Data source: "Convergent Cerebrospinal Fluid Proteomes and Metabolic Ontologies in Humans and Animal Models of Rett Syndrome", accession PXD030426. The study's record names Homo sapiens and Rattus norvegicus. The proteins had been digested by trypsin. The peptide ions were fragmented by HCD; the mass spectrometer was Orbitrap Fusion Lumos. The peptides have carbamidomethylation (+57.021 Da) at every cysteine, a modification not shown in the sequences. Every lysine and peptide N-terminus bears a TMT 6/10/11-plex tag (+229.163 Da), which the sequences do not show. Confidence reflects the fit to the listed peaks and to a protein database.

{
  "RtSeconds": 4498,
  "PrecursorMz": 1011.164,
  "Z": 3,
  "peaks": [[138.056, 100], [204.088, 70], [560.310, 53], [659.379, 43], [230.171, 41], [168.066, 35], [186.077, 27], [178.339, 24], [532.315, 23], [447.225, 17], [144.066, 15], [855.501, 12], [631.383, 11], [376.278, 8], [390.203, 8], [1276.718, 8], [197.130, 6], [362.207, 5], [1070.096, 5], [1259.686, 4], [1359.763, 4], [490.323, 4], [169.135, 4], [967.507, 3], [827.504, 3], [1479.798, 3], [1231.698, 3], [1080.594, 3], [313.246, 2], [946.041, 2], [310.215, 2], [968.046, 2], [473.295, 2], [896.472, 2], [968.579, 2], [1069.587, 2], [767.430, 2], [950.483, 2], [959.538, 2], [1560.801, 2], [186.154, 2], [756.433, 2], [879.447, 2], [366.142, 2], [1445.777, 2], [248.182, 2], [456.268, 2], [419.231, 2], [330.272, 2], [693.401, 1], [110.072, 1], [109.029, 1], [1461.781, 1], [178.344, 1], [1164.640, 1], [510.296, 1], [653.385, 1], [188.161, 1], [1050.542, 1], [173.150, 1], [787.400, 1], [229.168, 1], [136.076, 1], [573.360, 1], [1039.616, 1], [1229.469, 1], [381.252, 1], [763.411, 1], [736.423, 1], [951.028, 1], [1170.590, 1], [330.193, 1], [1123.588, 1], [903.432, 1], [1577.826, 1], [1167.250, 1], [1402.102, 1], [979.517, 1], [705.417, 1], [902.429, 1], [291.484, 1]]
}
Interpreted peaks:
- y1, 376.278
- y2, 490.323
- y3, 653.385
- y4, 767.430
- y5, 896.472
- y6, 967.507
- y7, 1080.594
- y9, 1276.718
- b1, 390.203
- b2, 447.225
- b3, 560.310
- b4, 659.379
- b5, 756.433
- b6, 855.501
- b7, 968.579
- b8, 1039.616
- b11, 1445.777
- y2-NH3, 473.295
- y5-NH3, 879.447
- y6-NH3, 950.483
- y9-NH3, 1259.686
- y11-NH3²⁺, 736.423
- a1, 362.207
- a2, 419.231
- a3, 532.315
- a4, 631.383
- a6, 827.504
- oxonium HexNAc fragment, 138.056
- oxonium HexNAc fragment, 144.066
- oxonium HexNAc-2H2O, 168.066
- oxonium HexNAc-H2O, 186.077
- oxonium HexNAc, 204.088
- oxonium HexHexNAc, 366.142
- Y0²⁺, 968.046
- Y1²⁺, 1069.587
- internal-VP-CO, 169.135
- internal-VP, 197.130
- internal-LVP, 310.215
- internal-PVLA, 381.252
- internal-PVLAE, 510.296
- imm Y, 136.076
- whole tag, 230.171
- Y1²⁺ iso1, 1070.096
Possible peptides:
1) CGLVPVLAENYN(+1095.40)K at M+1 (0.90)
Modifications: an N-glycan of composition HexNAc3Hex3 on N12 | Intensity explained: 87% | Bond coverage: 12 of 12 | Protein match: Serotransferrin (TF, P02787) | Order not fixed by the main ion series: none